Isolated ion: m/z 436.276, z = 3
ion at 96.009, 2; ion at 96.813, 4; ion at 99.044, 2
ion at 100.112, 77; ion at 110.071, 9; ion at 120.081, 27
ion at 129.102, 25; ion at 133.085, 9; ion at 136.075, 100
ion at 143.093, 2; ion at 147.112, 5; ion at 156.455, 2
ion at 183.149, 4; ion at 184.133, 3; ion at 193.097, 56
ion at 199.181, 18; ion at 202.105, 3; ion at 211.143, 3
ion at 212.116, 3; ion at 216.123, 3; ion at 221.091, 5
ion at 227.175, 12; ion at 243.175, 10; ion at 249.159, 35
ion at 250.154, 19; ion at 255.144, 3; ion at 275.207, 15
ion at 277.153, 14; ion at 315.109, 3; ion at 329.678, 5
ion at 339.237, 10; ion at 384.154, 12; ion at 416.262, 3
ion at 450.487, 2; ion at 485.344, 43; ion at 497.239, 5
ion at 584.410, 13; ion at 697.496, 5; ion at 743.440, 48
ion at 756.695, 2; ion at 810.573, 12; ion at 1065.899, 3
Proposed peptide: GYYIIIVPLKK
Confidence: very high
Formula: C66H107N13O14
Share of listed intensity explained: 63%
Cleavages seen: 8 of 10
Measured neutral mass: 1305.806 Da
Fragment annotation: 129.102 (y1-H2O), 136.075 (Imm-Y), 147.112 (y1), 183.149 (internal PL-CO), 193.097 (a2), 199.181 (internal II-CO), 211.143 (internal PL), 221.091 (b2), 227.175 (internal II), 243.175 (y4^2), 249.159 (internal YI-CO), 275.207 (y2), 277.153 (internal YI), 339.237 (internal PLK), 384.154 (b3), 485.344 (y4), 497.239 (b4), 584.410 (y5), 697.496 (y6), 810.573 (y7)

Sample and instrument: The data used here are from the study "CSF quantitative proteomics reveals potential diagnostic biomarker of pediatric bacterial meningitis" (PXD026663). Taxonomy: Homo sapiens. Recorded for this sample: material: cerebrospinal fluid. The protein sample was treated with trypsin for digestion. Measured on Q Exactive. Fragment m/z values are singly charged equivalents where a charge could be assigned, and as recorded otherwise.